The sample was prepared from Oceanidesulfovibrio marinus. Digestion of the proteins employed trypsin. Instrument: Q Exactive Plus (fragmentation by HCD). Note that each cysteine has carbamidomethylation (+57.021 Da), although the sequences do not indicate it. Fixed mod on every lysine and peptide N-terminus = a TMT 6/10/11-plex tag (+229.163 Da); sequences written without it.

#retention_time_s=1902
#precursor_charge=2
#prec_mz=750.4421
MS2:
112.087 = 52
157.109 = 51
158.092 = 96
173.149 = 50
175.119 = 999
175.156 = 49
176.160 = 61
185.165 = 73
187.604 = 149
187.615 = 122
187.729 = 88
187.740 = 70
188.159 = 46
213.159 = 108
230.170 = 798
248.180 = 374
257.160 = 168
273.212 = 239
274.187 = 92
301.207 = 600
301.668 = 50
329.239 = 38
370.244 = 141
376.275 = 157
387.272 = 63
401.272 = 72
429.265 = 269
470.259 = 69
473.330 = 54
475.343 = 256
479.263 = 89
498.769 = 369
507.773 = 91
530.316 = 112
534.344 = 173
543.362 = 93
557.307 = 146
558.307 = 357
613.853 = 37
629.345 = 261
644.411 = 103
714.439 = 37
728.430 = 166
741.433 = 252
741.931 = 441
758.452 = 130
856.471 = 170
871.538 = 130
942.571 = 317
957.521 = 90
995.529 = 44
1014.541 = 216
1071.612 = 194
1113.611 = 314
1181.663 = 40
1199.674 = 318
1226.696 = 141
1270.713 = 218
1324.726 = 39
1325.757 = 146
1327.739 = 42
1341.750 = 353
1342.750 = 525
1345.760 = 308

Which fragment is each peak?
175.119 y1 +R; 274.187 y2 +V; 387.272 y3 +L; 543.362 y5 +GV; 644.411 y6 +T; 758.452 y7 +N; 871.538 y8 +L; 942.571 y9 +A; 1071.612 y10 +E; 1199.674 y11 +Q; 301.207 b1 +A; 429.265 b2 +Q; 558.307 b3 +E; 629.345 b4 +A; 856.471 b6 +LN; 957.521 b7 +T; 1014.541 b8 +G; 1113.611 b9 +V; 1226.696 b10 +L; 1325.757 b11 +V; 157.109 y1-H2O; 158.092 y1-NH3; 257.160 y2-NH3; 370.244 y3-NH3; 1181.663 y11-H2O; 273.212 a1; 401.272 a2; 530.316 a3; 741.433 precursor-H2O++; 741.931 precursor-NH3++; 185.165 VL-CO internal; 213.159 VL internal; 112.087 imm. R-NH3; 230.170 cleaved tag

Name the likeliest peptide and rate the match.
AQEALNTGVLVR - confident

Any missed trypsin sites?
None present.

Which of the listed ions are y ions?
y1, y2, y3, y5, y6, y7, y8, y9, y10 and y11.

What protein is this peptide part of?
Bifunctional protein GlmU (glmU, A0ABX6NH48), residues 265 to 276.